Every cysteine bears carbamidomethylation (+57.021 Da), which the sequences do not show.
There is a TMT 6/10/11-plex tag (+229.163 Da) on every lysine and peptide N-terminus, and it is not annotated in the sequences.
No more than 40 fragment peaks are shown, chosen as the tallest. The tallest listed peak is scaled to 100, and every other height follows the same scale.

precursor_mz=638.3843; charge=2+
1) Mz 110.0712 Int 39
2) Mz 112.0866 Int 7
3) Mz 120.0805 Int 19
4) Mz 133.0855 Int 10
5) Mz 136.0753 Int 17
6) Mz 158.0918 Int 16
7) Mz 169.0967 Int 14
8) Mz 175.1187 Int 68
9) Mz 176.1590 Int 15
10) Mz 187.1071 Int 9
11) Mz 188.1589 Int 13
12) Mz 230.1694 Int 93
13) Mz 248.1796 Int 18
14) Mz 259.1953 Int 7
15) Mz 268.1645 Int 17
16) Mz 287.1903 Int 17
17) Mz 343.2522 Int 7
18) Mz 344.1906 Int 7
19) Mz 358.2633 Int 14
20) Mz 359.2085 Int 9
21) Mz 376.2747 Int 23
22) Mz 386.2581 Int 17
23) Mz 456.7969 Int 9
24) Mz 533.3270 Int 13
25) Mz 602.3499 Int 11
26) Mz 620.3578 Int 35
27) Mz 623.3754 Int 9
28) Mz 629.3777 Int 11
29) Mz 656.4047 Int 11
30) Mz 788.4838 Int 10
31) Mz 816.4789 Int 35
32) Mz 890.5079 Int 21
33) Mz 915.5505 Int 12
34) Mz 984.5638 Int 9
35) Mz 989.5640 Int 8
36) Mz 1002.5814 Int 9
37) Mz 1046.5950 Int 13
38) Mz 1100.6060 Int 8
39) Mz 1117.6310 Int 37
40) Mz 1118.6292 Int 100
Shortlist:
- GVFSPVVSVR (very strong)
Mods: only the fixed ones; Matched intensity: 58%; Cleavages seen: 8 of 9; Source protein: Fibronectin type-III domain-containing protein (NEMVEDRAFT_v1g243939, A7SAC4); Position in protein: 1193-1202; Taxon: Nematostella vectensis; Observed mass: 1274.754 Da; Residues whose order the peaks leave open: P5-V6
Fragment annotation: 112.09 -> imm R-17, 120.08 -> imm F, 158.09 -> y1-17, 169.10 -> int(VS-18), 175.12 -> y1, 187.11 -> int(VS), 230.17 -> tag ion, 259.20 -> a1, 287.19 -> b1, 344.19 -> y3-17, 358.26 -> a2, 386.26 -> b2, 533.33 -> b3, 602.35 -> b4-18, 620.36 -> b4, 629.38 -> precursor-18^2, 656.40 -> y6, 788.48 -> a6, 816.48 -> b6, 890.51 -> y8, 915.55 -> b7, 984.56 -> b8-18, 989.56 -> y9, 1002.58 -> b8

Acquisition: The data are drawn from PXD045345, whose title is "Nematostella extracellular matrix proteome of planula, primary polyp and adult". Derived from Nematostella vectensis. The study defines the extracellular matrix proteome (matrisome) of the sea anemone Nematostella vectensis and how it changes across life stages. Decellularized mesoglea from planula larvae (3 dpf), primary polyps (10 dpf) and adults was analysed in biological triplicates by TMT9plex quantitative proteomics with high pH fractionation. Sample conditions: material: decellularized mesoglea (extracellular matrix). Proteins were proteolysed with trypsin. MS instrument: Q Exactive.